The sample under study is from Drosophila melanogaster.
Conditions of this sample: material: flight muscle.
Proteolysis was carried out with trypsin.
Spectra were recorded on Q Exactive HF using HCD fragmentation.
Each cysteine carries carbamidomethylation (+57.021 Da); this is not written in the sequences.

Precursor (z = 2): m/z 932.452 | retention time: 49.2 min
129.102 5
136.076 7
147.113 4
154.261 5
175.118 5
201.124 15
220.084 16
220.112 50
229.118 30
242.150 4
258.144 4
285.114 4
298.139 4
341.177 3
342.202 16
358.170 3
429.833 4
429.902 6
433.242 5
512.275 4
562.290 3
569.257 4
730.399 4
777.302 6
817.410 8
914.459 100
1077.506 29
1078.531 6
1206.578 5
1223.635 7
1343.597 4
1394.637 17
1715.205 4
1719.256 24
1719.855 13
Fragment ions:
y(9)	914.459
b(2)	229.118
y(10)	1077.506
y(13)	1394.637
b(3)	342.202
a(2)	201.124
y(8)	817.410
imm(Y)	136.076
y(11)	1206.578
y(4)	433.242
y(1)-H2O	129.102
int PPSAES	569.257
int IQ	242.150
y(1)	147.113
y(5)	562.290
First choice: DLIQSTEYPPSAESQAK (prob. 99%)
Modified residues: none
Elemental formula: C80H126N20O31
From protein: Large ribosomal subunit protein mL44 (mRpL44, Q7K141)
Species: Drosophila melanogaster
Stretches of unproven order: D1-L2, S5-T6, P10-A12, S14-A16